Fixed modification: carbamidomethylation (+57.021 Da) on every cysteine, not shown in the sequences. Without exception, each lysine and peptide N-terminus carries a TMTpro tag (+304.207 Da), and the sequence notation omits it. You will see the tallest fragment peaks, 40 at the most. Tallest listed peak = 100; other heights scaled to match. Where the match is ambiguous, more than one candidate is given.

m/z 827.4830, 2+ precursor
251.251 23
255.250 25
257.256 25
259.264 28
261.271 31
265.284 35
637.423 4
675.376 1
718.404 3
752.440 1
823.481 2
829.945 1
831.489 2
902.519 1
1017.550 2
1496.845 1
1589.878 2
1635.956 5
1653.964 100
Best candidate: GVQEIADSVK, 90%
PTMs: only the fixed ones | Chemical formula: C60[13C]14H126N14[15N]4O23 | Share of listed intensity explained: 39% | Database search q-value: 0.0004 | Observed mass: 1652.951 Da
Fragment annotation:
  637.42 y3
  718.40 b4
  752.44 y4
  823.48 y5
  831.49 b5
  902.52 b6
  1017.55 b7
  1653.96 p

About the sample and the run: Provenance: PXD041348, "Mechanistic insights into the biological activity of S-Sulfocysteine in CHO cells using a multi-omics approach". The sample originates from Cricetulus griseus. Protease: trypsin. The mass spectrometer was timsTOF Pro.